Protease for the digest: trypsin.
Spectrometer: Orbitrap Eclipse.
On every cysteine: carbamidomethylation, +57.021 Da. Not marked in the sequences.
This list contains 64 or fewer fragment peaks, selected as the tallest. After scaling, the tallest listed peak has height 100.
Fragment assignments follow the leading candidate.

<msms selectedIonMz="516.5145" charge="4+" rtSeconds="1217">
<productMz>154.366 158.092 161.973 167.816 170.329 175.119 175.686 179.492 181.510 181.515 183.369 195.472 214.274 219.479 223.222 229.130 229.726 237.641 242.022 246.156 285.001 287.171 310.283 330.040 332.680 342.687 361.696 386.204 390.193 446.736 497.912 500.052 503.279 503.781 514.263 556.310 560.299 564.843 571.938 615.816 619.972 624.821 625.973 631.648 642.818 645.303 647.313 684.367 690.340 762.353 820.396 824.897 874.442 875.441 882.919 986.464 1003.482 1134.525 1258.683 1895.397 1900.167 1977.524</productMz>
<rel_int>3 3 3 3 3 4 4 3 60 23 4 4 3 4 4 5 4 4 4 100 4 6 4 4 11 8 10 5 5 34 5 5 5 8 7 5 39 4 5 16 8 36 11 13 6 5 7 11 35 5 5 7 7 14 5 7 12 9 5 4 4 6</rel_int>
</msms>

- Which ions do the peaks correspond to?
  246.156,y2
560.299,y9(2+)
624.821,y10(2+)
690.340,y11(2+)
446.736,y7(2+)
615.816,y10-H2O(2+)
875.441,y7-NH3
631.648,y15(3+)
332.680,y5(2+)
684.367,b6
342.687,b6(2+)
514.263,internal-KQEQ
390.193,y6(2+)
556.310,b5
229.130,y2-NH3
503.279,y8(2+)
762.353,y6-NH3
386.204,internal-KQE
882.919,y14(2+)
175.119,y1
158.092,y1-NH3

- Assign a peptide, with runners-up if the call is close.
  GLKQEQMENILDRFDAR
Estimated confidence: 99%

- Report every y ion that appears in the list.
  y1, y2, y5, y6, y7, y8, y9, y10, y11, y14 and y15.

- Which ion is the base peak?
  The peak at m/z 246.156 belongs to y2, i.e. the last 2 residues (AR), charge 1+.

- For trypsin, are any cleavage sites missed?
  Yes: after K3 and R13 (2 in all).